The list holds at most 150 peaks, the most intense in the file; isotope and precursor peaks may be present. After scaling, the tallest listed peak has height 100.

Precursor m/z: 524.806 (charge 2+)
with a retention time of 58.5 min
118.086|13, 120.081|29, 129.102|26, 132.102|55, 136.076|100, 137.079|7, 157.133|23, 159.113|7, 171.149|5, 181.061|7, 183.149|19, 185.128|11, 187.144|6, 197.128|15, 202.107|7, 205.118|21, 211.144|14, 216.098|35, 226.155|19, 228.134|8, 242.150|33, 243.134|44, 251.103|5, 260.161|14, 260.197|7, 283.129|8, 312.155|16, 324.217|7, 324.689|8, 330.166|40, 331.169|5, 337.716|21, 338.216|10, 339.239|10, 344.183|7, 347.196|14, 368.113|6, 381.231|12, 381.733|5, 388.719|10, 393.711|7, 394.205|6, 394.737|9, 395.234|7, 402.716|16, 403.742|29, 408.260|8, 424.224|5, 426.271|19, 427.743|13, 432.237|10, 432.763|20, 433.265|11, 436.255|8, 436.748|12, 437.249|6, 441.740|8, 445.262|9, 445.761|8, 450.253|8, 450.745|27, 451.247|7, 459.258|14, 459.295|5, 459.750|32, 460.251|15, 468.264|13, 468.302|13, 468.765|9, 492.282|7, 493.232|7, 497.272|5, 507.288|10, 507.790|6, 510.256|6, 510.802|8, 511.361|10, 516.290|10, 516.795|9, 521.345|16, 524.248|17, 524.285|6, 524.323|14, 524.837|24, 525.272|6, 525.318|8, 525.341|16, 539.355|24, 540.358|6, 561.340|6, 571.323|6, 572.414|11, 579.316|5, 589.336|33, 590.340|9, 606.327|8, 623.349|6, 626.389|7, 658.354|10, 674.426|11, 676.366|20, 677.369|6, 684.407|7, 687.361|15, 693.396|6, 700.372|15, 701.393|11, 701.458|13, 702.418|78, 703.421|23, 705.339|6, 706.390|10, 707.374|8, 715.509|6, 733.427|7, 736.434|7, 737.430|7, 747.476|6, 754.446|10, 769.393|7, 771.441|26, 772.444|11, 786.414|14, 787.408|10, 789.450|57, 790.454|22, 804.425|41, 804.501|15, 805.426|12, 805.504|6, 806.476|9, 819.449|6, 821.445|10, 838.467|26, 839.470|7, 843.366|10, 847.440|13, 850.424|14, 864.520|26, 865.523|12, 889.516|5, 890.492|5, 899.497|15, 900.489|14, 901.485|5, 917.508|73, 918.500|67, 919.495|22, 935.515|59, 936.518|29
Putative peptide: LPKSIYSQI
Match probability: 0.99
PTMs: none
Share of listed intensity explained: 56%
Backbone bonds with an ion: 8 of 8
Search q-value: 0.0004
Protein: DDB1- and CUL4-associated factor 13 (DCAF13, Q9NV06)
Species: Homo sapiens
Measured neutral mass: 1047.597 Da
Stretches of unproven order: none
Peak identities: 132.102 y(1); 136.076 Imm-Y; 137.079 Imm-Y iso1; 183.149 a(2); 211.144 b(2); 216.098 SQ internal; 226.155 PK internal; 242.150 y(2)-H2O; 243.134 y(2)-NH3; 251.103 YS internal; 260.161 y(2); 330.166 y(3)-NH3; 331.169 y(3)-NH3 iso1; 339.239 b(3); 347.196 y(3); 408.260 b(4)-H2O; 426.271 b(4); 450.253 b(8)-H2O++; 450.745 b(8)-NH3++; 451.247 b(8)-NH3++ iso1; 459.258 b(8)++; 459.750 y(8)-NH3++; 460.251 y(8)-NH3++ iso1; 468.264 y(8)++; 468.765 y(8)++ iso1; 492.282 KSIY internal; 493.232 y(4)-NH3; 510.256 y(4); 511.361 a(5); 516.290 p-NH3++; 516.795 p-NH3++ iso1; 521.345 b(5)-H2O; 539.355 b(5); 540.358 b(5) iso1; 589.336 PKSIY internal; 590.340 PKSIY internal iso1; 674.426 a(6); 676.366 PKSIYS internal; 677.369 PKSIYS internal iso1; 684.407 b(6)-H2O; 702.418 b(6); 703.421 b(6) iso1; 771.441 b(7)-H2O; 772.444 b(7)-H2O iso1; 789.450 b(7); 790.454 b(7) iso1; 821.445 y(7)-NH3; 838.467 y(7); 839.470 y(7) iso1; 889.516 a(8); 899.497 b(8)-H2O; 900.489 b(8)-NH3; 901.485 b(8)-NH3 iso1; 917.508 b(8); 918.500 y(8)-NH3; 919.495 y(8)-NH3 iso1; 935.515 y(8); 936.518 y(8) iso1

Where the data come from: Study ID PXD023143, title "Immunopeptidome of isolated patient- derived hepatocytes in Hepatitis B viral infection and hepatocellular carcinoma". The biological material was derived from Homo sapiens. The experiment did not involve protease digestion of the sample. Instrument: Orbitrap Fusion Lumos; fragmentation: HCD.